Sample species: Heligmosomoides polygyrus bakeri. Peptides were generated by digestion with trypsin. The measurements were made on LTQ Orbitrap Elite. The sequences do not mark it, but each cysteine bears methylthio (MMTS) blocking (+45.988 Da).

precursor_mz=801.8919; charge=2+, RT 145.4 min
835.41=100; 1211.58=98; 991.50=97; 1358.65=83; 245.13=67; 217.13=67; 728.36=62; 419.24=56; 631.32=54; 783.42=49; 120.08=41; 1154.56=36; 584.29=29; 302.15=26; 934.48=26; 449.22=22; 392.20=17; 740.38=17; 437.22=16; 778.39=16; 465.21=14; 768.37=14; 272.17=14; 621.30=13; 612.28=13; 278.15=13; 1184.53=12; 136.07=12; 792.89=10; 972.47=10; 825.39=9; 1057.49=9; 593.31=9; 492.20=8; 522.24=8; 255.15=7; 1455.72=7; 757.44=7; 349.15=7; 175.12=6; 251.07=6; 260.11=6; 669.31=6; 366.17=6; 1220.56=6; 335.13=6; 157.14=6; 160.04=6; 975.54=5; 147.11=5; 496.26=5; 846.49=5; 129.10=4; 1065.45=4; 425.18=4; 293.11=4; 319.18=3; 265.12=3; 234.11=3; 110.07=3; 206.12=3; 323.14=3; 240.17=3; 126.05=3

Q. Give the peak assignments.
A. 175.12: y1 +R; 272.17: y2 +P; 419.24: y3 +F; 631.32: y5 +PD; 778.39: y6 +F; 835.41: y7 +G; 934.48: y8 +V; 991.50: y9 +G; 496.26: y9++; 1154.56: y10 +Y; 1211.58: y11 +G; 1358.65: y12 +F; 1455.72: y13 +P; 728.36: y13++; 245.13: b2 +FP; 392.20: b3 +F; 449.22: b4 +G; 612.28: b5 +Y; 669.31: b6 +G; 768.37: b7 +V; 825.39: b8 +G; 972.47: b9 +F; 1184.53: b11 +PD; 255.15: y2-NH3; 217.13: a2; 584.29: a5; 740.38: a7; 792.89: parent-H2O++; 302.15: internal-PFG; 425.18: internal-FGYG; 465.21: internal-PFGY; 522.24: internal-PFGYG; 621.30: internal-PFGYGV; 120.08: Imm-F; 136.07: Imm-Y

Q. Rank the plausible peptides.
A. FPFGYGVGFPDFPR
Assignment confidence: near certain, 99%